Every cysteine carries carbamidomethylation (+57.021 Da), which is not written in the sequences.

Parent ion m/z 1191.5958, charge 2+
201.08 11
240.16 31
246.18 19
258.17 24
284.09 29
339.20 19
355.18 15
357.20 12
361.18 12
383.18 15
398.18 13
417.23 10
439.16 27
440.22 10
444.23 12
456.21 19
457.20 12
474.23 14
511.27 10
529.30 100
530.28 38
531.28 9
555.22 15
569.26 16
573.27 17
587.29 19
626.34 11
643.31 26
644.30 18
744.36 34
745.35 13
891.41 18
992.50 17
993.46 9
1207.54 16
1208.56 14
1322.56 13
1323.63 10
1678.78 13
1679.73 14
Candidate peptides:
#1 GVTVSFLGGELDSQTFTNPADVK (0.99)
Mass error: +0.8 ppm; Matched intensity: 67%; Bonds covered: 13 of 22; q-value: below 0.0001; Species: Trichodesmium erythraeum
Matched peaks:
y2+	246.18
y3+	361.18
y5+	529.30
y6+	643.31
y7+	744.36
y8+	891.41
y9+	992.50
y11+	1207.54
y12+	1322.56
y16+	1678.78
b3+	258.17
b4+	357.20
b5+	444.23
y5-H2O+	511.27
y6-NH3+	626.34
b3-H2O+	240.16
b4-H2O+	339.20
b6-H2O+	573.27
y5+ M+1	530.28
y7+ M+1	745.35
y9+ M+1	993.46
y11+ M+1	1208.56
y12+ M+1	1323.63
y16+ M+1	1679.73

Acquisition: Species: Trichodesmium erythraeum IMS101. Conditions of this sample: strain: IMS101. Proteins were cut into peptides with trypsin. Mass spectrometer: Orbitrap Fusion. Fragments were measured at unit resolution, so match them within 0.5 m/z.